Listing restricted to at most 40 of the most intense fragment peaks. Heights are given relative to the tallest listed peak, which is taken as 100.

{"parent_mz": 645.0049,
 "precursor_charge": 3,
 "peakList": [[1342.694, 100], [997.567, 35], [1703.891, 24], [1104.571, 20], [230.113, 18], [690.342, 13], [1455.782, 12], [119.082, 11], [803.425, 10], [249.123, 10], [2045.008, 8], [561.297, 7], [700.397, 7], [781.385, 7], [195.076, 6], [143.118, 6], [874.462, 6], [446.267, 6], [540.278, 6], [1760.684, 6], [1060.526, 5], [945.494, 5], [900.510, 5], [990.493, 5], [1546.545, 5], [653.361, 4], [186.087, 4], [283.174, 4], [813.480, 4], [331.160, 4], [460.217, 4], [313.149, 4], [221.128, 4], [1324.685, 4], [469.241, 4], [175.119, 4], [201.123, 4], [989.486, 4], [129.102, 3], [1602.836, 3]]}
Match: TQTFIPGKDAALEDSIAR
Estimated confidence: 0.99
Precursor error: -1.2 ppm
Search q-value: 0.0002
Precursor neutral mass: 1931.993 Da
Order taken from the database: T1-Q2, P6-K8, S15-A17
Explained peaks:
y1: 175.119
SI internal: 201.123
TF-CO internal: 221.128
b2: 230.113
TF internal: 249.123
PGK internal: 283.174
b3-H2O: 313.149
b3: 331.160
y4: 446.267
b4-H2O: 460.217
PGKDA internal: 469.241
PGKDAA internal: 540.278
y5: 561.297
y6: 690.342
y7: 803.425
y8: 874.462
y9: 945.494
y10: 1060.526
y13-H2O: 1324.685
y13: 1342.694
y14: 1455.782
y15: 1602.836
y16: 1703.891

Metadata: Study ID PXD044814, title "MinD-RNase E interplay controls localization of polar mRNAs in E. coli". Biological source: Escherichia coli. Sample details: strain: chi1488 (minicell-producing); material: minicells (cell poles); extract: anti-GFP pull-down of MS2-GFP-bound RNA, on-bead tryptic digest. Protein digestion was performed with trypsin. The peptides were measured on Q Exactive Plus. Charge deconvolution was applied to those fragments whose charge was readable.